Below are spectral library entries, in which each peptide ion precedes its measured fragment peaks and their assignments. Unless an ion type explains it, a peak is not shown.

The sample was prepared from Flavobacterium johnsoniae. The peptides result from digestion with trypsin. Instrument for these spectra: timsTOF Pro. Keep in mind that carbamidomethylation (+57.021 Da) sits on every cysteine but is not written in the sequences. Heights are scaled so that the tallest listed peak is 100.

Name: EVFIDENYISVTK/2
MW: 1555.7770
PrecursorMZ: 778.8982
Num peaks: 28
248.162 5 y2
347.224 3 y3
358.171 5 b3-H2O
376.189 18 b3
434.261 30 y4
461.273 5 a4
489.271 2 b4
586.289 7 b5-H2O
604.308 2 b5
655.833 12 y11-H2O++
710.401 4 y6
714.374 3 y12++
714.874 4 y12++ 13C
715.318 2 b6-H2O
733.352 7 b6
807.412 2 y7-NH3
824.451 4 y7
829.382 3 b7-H2O
936.481 3 y8-NH3
953.486 15 y8
992.427 4 b8-H2O
1010.460 3 b8
1068.518 100 y9
1106.483 2 b9-NH3
1123.540 4 b9
1164.588 2 y10-NH3
1181.604 41 y10
1410.703 2 b12
Confidence in the match: high, 99%